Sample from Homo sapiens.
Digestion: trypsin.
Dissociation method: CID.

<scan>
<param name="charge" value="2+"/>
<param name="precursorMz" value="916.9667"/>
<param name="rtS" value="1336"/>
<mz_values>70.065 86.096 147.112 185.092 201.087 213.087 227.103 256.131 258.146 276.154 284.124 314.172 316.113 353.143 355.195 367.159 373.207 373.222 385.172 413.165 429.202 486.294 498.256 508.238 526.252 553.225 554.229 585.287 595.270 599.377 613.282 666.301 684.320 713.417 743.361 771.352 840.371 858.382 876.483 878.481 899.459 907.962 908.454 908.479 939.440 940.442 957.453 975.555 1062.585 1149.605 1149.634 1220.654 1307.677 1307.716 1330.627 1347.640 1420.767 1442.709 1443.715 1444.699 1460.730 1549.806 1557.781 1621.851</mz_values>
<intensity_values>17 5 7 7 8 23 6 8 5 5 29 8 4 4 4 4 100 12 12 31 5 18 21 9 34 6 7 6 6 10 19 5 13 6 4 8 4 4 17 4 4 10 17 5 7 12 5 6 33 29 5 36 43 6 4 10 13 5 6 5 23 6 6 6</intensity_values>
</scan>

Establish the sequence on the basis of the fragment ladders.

Neutral precursor mass: 1831.919 Da, from m/z 916.9667 at charge 2+.

Start at 19.018 (water plus a proton) and follow the y series from the C-terminus:
y1 147.112: +128.094 = K
y2 276.154: +129.042 = E
y3 373.207: +97.053 = P
y4 486.294: +113.087 = L/I
y5 599.377: +113.083 = L/I
y6 713.417: +114.040 = N
y7 876.483: +163.066 = Y
y8 975.555: +99.072 = V
y9 1062.585: +87.030 = S
y10 1149.605: +87.020 = S
y11 1220.654: +71.049 = A
y12 1307.677: +87.023 = S
y13 1420.767: +113.090 = L/I
y14 1549.806: +129.039 = E
What is left from the last y ion to MH+: 283.12 = perhaps P + W (order unknown)

The b ladder begins at 1.007 (a proton) and is read from the N-terminus:
b2 213.087: +212.080 = perhaps D + P (order unknown)
b3 284.124: +71.037 = A
b4 413.165: +129.041 = E
b5 526.252: +113.087 = L/I
b6 613.282: +87.030 = S
b7 684.320: +71.038 = A
b8 771.352: +87.032 = S
b9 858.382: +87.030 = S
b10 957.453: +99.071 = V
b? 1347.640: +390.187 = a gap, left open
b? 1460.730: +113.090 = L/I
b? 1557.781: +97.051 = P
Last b -> MH+ - H2O (whole peptide): 257.13 = perhaps A + W, or E + K, or R + T (order unknown)

Together the steps give [212.080]AELSASSVYNLLPEK, with each open stretch written as its mass. L is written for L/I.

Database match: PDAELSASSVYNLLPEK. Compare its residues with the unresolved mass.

212.080 Da is PD, whose residues add up to 212.080.
Total: 1831.920 Da calculated, 1831.919 Da from the precursor.

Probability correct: 99%
Fragment annotation:
immonium P	70.065
immonium L/I	86.096
y1	147.112
a2	185.092
internal AE	201.087
b2	213.087
internal PE	227.103
a3	256.131
y2-H2O	258.146
y2	276.154
b3	284.124
internal AEL	314.172
internal DAE	316.113
y3-H2O	355.195
y3	373.207
a4	385.172
b4	413.165
y4	486.294
a5	498.256
b5-H2O	508.238
b5	526.252
a6	585.287
b6-H2O	595.270
y5	599.377
b6	613.282
b7-H2O	666.301
b7	684.320
y6	713.417
a8	743.361
b8	771.352
b9-H2O	840.371
b9	858.382
y7	876.483
precursor-H2O++	907.962
precursor-NH3++	908.454
b10-H2O	939.440
b10	957.453
y8	975.555
y9	1062.585
y10	1149.605
y11	1220.654
y12	1307.677
b13-NH3	1330.627
b13	1347.640
y13	1420.767
b14-H2O	1442.709
b14-NH3	1443.715
b14	1460.730
y14	1549.806
b15	1557.781